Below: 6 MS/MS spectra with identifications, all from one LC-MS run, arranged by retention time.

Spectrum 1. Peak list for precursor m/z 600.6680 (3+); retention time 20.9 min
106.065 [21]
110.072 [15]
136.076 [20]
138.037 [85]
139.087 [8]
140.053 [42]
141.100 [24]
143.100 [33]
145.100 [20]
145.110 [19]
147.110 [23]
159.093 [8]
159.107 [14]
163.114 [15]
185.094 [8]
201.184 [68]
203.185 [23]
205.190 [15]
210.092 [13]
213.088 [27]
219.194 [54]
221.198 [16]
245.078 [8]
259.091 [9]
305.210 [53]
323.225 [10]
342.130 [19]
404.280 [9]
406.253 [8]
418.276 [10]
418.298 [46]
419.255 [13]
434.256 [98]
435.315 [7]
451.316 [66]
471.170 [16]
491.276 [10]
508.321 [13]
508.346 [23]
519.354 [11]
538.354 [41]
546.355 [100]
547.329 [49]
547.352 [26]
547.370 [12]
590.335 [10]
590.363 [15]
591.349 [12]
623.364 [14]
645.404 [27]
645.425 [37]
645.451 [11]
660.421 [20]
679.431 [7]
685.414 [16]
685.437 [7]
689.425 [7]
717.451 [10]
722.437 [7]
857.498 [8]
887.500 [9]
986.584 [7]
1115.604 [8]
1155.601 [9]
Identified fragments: 342.13 internal PDE, 418.30 b1, 451.32 y1, 471.17 internal PDEE, 538.35 y2, 546.36 b2, 645.43 b3, 685.41 y3, 857.50 b5, 1115.60 b7, 1155.60 y7
Peptide: (itraq8)-LQVPDEEFSK(itraq8) 99%
Modifications: an iTRAQ 8-plex tag on the N-terminus and an iTRAQ 8-plex tag on K10 | Precursor mass error: -5.8 ppm | Share of listed intensity explained: 25% | Backbone bonds with an ion: 7 of 9 | Observed mass: 1798.982 Da

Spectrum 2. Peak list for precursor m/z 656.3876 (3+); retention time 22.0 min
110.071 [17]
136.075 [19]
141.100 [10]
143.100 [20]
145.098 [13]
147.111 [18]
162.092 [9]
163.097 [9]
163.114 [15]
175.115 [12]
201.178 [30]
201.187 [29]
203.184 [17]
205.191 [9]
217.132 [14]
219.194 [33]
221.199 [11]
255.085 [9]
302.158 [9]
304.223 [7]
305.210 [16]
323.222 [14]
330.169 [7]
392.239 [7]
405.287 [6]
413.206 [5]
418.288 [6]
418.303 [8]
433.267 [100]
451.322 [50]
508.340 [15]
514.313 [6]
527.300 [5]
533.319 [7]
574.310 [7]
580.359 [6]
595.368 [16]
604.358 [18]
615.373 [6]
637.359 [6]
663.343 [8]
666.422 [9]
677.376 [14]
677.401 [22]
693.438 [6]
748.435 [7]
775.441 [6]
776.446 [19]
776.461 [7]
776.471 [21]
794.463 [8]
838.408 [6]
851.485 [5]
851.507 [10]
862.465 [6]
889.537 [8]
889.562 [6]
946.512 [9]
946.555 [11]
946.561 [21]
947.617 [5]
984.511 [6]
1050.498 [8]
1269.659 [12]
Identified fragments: 305.21 tag ion, 433.27 b1, 451.32 y1, 508.34 y2, 595.37 y3, 666.42 y4, 677.40 b3, 776.46 b4, 794.46 y6, 851.49 y7, 889.54 b5, 946.56 b6
Peptide: (itraq8)-QPFVIGVAGGAASGK(itraq8) 99%
Modifications: an iTRAQ 8-plex tag on the N-terminus and an iTRAQ 8-plex tag on K15 | Precursor mass error: -2.6 ppm | Share of listed intensity explained: 32% | Backbone bonds with an ion: 11 of 14 | Observed mass: 1966.141 Da

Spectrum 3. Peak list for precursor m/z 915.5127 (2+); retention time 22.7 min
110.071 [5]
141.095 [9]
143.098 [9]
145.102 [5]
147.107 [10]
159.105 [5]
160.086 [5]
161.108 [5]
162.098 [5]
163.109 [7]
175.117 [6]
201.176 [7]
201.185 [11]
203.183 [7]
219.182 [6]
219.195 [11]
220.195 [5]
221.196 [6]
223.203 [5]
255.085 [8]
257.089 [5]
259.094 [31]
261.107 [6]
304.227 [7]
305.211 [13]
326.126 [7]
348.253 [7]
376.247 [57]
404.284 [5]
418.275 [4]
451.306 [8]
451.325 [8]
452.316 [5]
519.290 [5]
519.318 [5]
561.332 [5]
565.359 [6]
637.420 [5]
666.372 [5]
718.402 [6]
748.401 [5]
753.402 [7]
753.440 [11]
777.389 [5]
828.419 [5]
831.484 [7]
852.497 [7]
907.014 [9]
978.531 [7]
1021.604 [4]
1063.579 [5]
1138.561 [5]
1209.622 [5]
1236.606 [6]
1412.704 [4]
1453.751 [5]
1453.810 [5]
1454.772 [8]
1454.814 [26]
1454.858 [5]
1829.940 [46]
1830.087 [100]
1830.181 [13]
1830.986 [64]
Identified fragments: 305.21 tag ion, 348.25 a1, 376.25 b1, 451.33 y1, 565.36 y2, 718.40 b5, 831.48 b6, 852.50 y5, 907.01 precursor-NH3^2, 1454.81 y11
Peptide: (itraq8)-APSTGLFVGMNK(itraq8) 90%
Modifications: an iTRAQ 8-plex tag on the N-terminus and an iTRAQ 8-plex tag on K12 | Precursor mass error: -12.1 ppm | Share of listed intensity explained: 21% | Backbone bonds with an ion: 6 of 11 | Species: Arachis hypogaea | Observed mass: 1829.011 Da

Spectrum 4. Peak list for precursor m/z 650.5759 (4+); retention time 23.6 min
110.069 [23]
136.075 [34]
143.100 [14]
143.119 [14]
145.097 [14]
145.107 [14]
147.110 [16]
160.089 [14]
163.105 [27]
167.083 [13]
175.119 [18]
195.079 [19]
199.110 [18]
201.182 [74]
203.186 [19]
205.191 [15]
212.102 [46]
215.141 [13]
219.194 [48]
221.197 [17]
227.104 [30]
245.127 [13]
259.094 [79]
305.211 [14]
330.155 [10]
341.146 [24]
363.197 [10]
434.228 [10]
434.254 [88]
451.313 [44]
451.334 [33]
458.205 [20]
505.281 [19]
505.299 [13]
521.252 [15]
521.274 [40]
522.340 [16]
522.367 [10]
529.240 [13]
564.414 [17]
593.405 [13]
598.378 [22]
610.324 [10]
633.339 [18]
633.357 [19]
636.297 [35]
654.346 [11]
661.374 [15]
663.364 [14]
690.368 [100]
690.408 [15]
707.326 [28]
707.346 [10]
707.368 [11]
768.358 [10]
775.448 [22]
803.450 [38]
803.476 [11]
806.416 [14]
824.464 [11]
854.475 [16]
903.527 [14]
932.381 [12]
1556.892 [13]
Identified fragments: 136.08 Y immonium, 175.12 y1, 245.13 y2-NH3, 305.21 tag ion, 363.20 y3, 434.23 y4, 434.25 b1, 505.30 b2, 521.27 y5, 633.36 b3, 636.30 y6, 690.37 b4, 707.33 y7, 803.45 b5, 806.42 y8
Peptide: (itraq8)-EAQGLVPNYTAETDVADSATSR 99%
Modifications: an iTRAQ 8-plex tag on the N-terminus | Precursor mass error: +1.1 ppm | Share of listed intensity explained: 32% | Backbone bonds with an ion: 12 of 21 | Species: Arachis hypogaea | Observed mass: 2598.274 Da

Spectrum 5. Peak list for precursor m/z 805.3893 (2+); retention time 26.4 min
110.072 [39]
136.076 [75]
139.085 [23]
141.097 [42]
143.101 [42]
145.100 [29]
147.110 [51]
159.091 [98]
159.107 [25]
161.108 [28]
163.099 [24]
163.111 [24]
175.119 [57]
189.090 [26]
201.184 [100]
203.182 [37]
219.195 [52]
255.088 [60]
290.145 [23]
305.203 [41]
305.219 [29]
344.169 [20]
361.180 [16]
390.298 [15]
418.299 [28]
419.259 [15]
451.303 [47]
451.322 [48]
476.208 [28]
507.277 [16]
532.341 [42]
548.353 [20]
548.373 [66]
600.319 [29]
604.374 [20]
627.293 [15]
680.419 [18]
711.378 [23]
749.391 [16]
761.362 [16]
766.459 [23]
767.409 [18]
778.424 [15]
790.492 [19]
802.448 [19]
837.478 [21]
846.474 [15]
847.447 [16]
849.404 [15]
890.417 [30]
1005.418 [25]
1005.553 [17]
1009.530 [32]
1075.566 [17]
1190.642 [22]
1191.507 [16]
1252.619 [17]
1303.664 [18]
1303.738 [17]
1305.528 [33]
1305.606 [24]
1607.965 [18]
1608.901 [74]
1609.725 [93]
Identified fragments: 159.09 W immonium, 175.12 y1, 290.15 y2, 419.26 b1, 476.21 y4, 761.36 y6, 849.40 b4, 890.42 y7, 1005.42 y8, 1191.51 y9
Peptide: (itraq8)-NWDEWVGEDR 99%
Modifications: an iTRAQ 8-plex tag on the N-terminus | Precursor mass error: +10.2 ppm | Share of listed intensity explained: 16% | Backbone bonds with an ion: 7 of 9 | Species: Arachis hypogaea | Observed mass: 1608.764 Da

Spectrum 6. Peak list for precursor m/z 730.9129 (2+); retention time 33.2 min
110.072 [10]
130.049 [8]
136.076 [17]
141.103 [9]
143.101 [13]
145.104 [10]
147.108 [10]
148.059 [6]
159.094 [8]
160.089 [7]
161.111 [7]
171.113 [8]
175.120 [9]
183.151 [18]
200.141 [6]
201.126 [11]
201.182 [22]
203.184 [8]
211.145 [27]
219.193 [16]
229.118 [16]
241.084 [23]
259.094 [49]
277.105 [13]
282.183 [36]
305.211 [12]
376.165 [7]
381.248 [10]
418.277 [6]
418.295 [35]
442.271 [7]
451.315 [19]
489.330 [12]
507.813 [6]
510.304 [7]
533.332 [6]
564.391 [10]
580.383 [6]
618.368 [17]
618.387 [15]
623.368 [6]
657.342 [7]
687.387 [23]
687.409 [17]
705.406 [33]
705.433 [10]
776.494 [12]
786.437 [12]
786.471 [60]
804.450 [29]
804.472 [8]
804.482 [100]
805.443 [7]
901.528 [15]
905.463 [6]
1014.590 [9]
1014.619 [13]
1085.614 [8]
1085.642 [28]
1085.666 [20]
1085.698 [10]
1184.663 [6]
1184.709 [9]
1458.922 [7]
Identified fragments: 130.05 y1-H2O, 148.06 y1, 171.11 internal AV, 211.15 internal PL, 229.12 internal VE, 259.09 y2-H2O, 277.11 y2, 305.21 tag ion, 376.17 y3, 381.25 internal VPLA, 418.30 b1, 489.33 b2, 618.37 b3, 657.34 y6, 687.39 b4-H2O, 705.41 b4, 786.47 b5-H2O, 804.48 b5, 901.53 b6, 1014.62 b7, 1085.64 b8, 1184.71 b9
Peptide: (itraq8)-LAESVPLAVEE 99%
Modifications: an iTRAQ 8-plex tag on the N-terminus | Precursor mass error: +2.4 ppm | Share of listed intensity explained: 51% | Backbone bonds with an ion: 10 of 10 | Observed mass: 1459.811 Da

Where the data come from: Taxon: Arachis hypogaea. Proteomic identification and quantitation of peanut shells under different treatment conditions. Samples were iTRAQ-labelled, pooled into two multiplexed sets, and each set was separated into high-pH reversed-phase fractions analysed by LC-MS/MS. Proteolysis: trypsin. The experiment used TripleTOF 5600 as its mass spectrometer.